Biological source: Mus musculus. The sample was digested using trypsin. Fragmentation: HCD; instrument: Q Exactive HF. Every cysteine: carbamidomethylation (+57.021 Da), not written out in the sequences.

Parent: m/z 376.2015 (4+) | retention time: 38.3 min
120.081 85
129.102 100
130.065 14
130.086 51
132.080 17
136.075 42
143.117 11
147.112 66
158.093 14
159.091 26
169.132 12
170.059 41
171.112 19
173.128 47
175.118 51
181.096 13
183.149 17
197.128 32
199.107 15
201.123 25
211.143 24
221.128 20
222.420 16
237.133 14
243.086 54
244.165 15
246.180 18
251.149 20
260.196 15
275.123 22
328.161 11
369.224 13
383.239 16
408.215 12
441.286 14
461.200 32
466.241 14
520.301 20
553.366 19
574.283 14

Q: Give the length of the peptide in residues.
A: Its length is 13 residues.

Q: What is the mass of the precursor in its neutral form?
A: Applying (m/z − 1.00728) × 4 yields 1500.777 Da.

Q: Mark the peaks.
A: 147.112: y1 +K, 246.180: y2 +V, 383.239: y3 +H, 520.301: y4 +H, 408.215: y7(2+) +ASH, 211.143: b2 +LP, 574.283: b5 +TFD, 129.102: y1-H2O, 130.086: y1-NH3, 183.149: a2, 461.200: int(PTFD), 120.081: immonium F

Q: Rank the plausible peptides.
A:
  LPTFDLASHHHVK: confident, 99%

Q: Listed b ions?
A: b2 and b5.

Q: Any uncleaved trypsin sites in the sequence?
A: Count: 0.

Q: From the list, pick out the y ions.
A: y1, y2, y3, y4 and y7.